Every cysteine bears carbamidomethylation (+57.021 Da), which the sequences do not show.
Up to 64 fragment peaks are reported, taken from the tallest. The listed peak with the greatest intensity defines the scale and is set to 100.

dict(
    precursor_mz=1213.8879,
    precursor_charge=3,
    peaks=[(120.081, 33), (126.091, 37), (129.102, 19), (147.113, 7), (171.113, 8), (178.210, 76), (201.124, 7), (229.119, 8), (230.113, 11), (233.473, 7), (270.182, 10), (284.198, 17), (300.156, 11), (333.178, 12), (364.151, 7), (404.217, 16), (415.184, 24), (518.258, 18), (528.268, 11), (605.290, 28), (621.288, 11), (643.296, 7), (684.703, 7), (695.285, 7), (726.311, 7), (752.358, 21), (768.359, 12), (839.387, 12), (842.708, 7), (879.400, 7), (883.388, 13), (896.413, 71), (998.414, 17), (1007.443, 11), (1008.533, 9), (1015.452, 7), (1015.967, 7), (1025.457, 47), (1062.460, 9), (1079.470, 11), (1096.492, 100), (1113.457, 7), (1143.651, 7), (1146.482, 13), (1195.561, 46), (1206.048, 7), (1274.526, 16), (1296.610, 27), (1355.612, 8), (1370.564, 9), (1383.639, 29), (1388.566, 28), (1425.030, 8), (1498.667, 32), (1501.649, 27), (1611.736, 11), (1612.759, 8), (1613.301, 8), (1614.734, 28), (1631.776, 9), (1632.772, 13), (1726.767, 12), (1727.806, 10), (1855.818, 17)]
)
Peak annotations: {"147.113": "y1 +K", "333.178": "y3 +GE", "404.217": "y4 +A", "518.258": "y5 +N", "605.290": "y6 +S", "752.358": "y7 +F", "839.387": "y8 +S", "896.413": "y9 +G", "1025.457": "y10 +E", "1096.492": "y11 +A", "1195.561": "y12 +V", "1296.610": "y13 +T", "1383.639": "y14 +S", "1498.667": "y15 +D", "1726.767": "y17 +DL", "1855.818": "y18 +E", "364.151": "b3 +FES", "621.288": "b5 +KE", "768.359": "b6 +F", "883.388": "b7 +D", "998.414": "b8 +D", "1274.526": "b10 +FE", "1388.566": "b11 +N", "1501.649": "b12 +I", "1614.734": "b13 +L", "129.102": "y1-H2O", "1007.443": "y10-H2O", "1079.470": "y11-NH3", "1370.564": "b11-H2O", "171.113": "VA internal", "201.124": "TV internal", "229.119": "DL internal", "284.198": "LK(+42.01) internal", "300.156": "K(+42.01)E internal", "415.184": "K(+42.01)ED internal", "528.268": "LK(+42.01)ED internal", "120.081": "Imm-F", "126.091": "Imm-K(ac)-NH3"}
Possible identities: {"FESKEFDDFENILK(+42.01)EDLDSTVAEGSFSNAGEK": 0.99}
Modified residues: acetylation on K14
Chemical formula: C159H235N37O61
Explained intensity: 75%

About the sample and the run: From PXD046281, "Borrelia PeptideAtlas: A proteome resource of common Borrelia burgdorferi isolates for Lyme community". Sample from Borreliella burgdorferi. The sample: run type: fraction series; strain: B31-5A4; extract: total proteome, high pH reversed-phase fractionation; fraction: fraction 13.